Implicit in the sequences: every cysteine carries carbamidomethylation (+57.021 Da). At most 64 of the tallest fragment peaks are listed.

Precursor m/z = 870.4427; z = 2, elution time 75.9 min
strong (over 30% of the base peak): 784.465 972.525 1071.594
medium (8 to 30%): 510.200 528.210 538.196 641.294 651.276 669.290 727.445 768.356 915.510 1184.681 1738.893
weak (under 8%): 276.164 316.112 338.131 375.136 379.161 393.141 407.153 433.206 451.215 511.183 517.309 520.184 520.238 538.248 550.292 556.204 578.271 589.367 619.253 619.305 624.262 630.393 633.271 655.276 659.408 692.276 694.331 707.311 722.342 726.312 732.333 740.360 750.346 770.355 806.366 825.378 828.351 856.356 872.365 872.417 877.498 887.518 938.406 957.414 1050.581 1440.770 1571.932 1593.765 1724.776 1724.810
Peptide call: MSSSYIVGMGPIGAITR (firm)
Modified residues: none
Molecular formula: C75H126N20O23S2
Precursor error: -2.2 ppm
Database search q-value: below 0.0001
Precursor neutral mass: 1738.871 Da
Residues whose order the peaks leave open: M1-S4, G13-I15, T16-R17
Annotation:
y2	276.16
y5	517.31
y6	630.39
y7	727.45
y8	784.47
y9	915.51
y10	972.53
y11	1071.59
y12	1184.68
b4	393.14
b5	556.20
b6	669.29
b7	768.36
b8	825.38
b4-H2O	375.14
b5-H2O	538.20
b6-H2O	651.28
b7-H2O	750.35
b9-H2O	938.41
a5	528.21
a6	641.29
a7	740.36
int(SSY)	338.13
int(SSYI)	451.22

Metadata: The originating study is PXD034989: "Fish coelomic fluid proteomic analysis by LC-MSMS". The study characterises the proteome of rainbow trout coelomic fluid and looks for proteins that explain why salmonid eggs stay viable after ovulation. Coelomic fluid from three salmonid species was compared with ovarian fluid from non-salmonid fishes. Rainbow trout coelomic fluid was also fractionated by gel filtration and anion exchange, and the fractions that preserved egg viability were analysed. The proteins were cleaved with trypsin. Measurements were performed with timsTOF Pro as the instrument.